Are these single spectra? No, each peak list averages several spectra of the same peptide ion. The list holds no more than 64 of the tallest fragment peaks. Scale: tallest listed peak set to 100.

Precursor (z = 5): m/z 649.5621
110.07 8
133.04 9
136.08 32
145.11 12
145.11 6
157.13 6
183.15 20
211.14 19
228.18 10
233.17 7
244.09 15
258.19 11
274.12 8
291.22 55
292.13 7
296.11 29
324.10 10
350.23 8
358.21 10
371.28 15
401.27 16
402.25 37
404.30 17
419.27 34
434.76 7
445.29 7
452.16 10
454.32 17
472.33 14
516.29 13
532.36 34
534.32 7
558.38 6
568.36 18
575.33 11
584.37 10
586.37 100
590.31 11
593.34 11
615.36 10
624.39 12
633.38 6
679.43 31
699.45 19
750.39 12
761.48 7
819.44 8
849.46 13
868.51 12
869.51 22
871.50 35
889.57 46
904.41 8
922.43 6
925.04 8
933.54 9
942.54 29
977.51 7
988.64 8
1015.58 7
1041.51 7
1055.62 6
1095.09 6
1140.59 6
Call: (itraq4)-LLTNIGDAIC(cam)YQSENFK(itraq4)VPLFLQK(itraq4)
ID confidence: 99%
Formula: C141[13C]9H239N34[15N]3O40S; Calculated monoisotopic mass: 3242.7739 Da; Backbone bonds with an ion: 17 of 23
Matched peaks: y1 (291.22) | y2 (419.27) | y3 (532.36) | y4 (679.43) | y6 (889.57) | y6^2 (445.29) | y7 (988.64) | y10^2 (761.48) | y12^2 (869.51) | y13^2 (933.54) | y15^2 (1095.09) | b1 (258.19) | b2 (371.28) | b3 (472.33) | b4 (586.37) | b5 (699.45) | b7 (871.50) | b8 (942.54) | b9 (1055.62) | y2-H2O (401.27) | y2-NH3 (402.25) | y13-NH3^2 (925.04) | b3-H2O (454.32) | b4-H2O (568.36) | a4 (558.38) | internal PL-CO (183.15) | internal PL (211.14) | internal EN (244.09) | internal IC(cam) (274.12) | internal YQ (292.13) | internal C(cam)Y-CO (296.11) | internal C(cam)Y (324.10) | internal PLF (358.21) | internal C(cam)YQ (452.16) | internal NFK(itraq4) (534.32) | internal NFK(itraq4)V (633.38) | imm C(cam) (133.04) | imm Y (136.08) | tag ion (145.11)

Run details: Sample from Plasmodium falciparum. Peptides were fragmented with HCD.